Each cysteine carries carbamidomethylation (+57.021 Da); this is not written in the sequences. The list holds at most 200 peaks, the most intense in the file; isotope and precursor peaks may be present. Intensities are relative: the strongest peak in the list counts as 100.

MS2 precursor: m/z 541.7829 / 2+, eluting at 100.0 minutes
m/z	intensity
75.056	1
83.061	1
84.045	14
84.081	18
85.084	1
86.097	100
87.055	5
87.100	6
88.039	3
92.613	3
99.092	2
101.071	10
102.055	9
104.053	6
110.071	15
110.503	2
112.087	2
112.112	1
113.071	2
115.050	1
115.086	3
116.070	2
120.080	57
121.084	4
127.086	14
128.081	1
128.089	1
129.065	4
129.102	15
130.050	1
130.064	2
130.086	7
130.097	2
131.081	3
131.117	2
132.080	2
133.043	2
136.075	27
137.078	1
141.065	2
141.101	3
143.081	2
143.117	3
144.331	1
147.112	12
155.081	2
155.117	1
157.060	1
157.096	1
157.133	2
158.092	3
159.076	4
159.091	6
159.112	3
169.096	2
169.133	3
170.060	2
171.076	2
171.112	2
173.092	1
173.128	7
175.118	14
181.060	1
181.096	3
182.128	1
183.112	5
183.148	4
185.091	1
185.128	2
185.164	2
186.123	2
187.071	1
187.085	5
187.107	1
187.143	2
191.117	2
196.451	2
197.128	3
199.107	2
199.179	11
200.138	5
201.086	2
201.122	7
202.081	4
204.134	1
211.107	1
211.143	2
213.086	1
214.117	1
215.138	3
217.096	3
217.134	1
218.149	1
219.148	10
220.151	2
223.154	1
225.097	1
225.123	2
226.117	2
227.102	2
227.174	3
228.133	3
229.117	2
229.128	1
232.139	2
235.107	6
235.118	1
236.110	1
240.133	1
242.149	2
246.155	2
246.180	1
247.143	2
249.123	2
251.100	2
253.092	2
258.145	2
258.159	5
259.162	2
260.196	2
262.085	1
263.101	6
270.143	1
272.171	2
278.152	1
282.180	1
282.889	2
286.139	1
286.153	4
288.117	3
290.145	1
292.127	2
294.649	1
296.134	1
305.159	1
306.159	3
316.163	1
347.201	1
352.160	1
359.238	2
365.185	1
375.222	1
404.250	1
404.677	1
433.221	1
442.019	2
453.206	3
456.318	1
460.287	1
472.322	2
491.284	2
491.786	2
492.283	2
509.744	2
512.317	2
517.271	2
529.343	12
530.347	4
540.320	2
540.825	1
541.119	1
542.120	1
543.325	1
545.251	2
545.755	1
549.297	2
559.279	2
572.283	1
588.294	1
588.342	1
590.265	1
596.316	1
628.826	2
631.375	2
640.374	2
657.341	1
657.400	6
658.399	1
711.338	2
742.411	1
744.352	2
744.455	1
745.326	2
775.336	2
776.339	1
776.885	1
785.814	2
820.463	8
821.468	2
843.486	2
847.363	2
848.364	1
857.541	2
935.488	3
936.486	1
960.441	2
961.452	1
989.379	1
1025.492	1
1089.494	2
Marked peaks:
  84.045 imm Q-NH3
  86.097 imm L/I
  87.100 imm L/I isotope
  88.039 imm D
  101.071 imm Q
  112.087 imm R-NH3
  120.080 imm F
  121.084 imm F isotope
  136.075 imm Y
  137.078 imm Y isotope
  143.117 internal GL-CO
  157.133 internal LA-CO
  158.092 y1-NH3
  171.112 internal GL
  175.118 y1
  185.128 internal LA
  199.179 internal LL-CO
  227.174 internal LL
  229.128 y2-NH3
  235.107 a2
  236.110 a2 isotope
  246.155 y2
  263.101 b2
  292.127 internal YQ
  359.238 y3
  472.322 y4
  512.317 y5-NH3
  529.343 y5
  530.347 y5 isotope
  640.374 y6-NH3
  657.400 y6
  658.399 y6 isotope
  820.463 y7
  821.468 y7 isotope
  935.488 y8
  936.486 y8 isotope
What it could be:
1) FDYQGLLAR (prob. 0.99)
Monoisotopic mass: 1081.5556 Da
Explained intensity: 44%
Backbone bonds with an ion: 8 of 8
Protein: Ubiquitin-conjugating enzyme E2 Z (UBE2Z, A0A671U1F4)
Order not fixed by the main ion series: none

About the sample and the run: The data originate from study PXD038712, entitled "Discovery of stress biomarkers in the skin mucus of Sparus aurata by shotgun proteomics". The biological material was derived from Sparus aurata. Conditions of this sample: material: skin mucus; treatment: repeated net-handling. The proteins had been digested by trypsin. Instrument for these spectra: Q Exactive.